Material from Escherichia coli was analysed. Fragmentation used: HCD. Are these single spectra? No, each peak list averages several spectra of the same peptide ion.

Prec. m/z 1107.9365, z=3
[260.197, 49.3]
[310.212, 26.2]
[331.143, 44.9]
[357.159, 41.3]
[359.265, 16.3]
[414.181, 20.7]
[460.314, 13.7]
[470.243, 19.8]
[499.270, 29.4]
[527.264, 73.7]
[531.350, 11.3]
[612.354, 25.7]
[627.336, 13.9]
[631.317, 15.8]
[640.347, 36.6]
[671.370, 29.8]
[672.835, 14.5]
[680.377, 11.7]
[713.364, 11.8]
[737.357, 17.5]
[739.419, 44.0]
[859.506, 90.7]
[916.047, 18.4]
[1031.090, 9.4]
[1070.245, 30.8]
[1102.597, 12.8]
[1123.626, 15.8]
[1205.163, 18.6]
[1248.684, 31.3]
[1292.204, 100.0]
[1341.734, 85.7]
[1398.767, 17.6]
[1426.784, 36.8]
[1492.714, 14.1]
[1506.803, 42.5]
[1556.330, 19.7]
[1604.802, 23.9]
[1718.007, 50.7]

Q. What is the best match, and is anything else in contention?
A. IPVC(cam)GLVSSYNATELPPGPDRLPLLMATVLK - 99%

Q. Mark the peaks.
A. 260.197 = y2 | 310.212 = b3 | 331.143 = internal C(cam)GL | 357.159 = internal PVC(cam) | 359.265 = y3 | 414.181 = internal PVC(cam)G | 460.314 = y4 | 470.243 = b4 | 499.270 = a5 | 527.264 = b5 | 531.350 = y5 | 612.354 = a6 | 640.347 = b6 | 739.419 = b7 | 859.506 = y16(2+) | 916.047 = y17(2+) | 1031.090 = y19(2+) | 1070.245 = y30(3+) | 1123.626 = y21(2+) | 1205.163 = y22(2+) | 1248.684 = y23(2+) | 1292.204 = y24(2+) | 1341.734 = y25(2+) | 1426.784 = y27(2+) | 1506.803 = y28(2+) | 1556.330 = y29(2+) | 1604.802 = b15 | 1718.007 = y16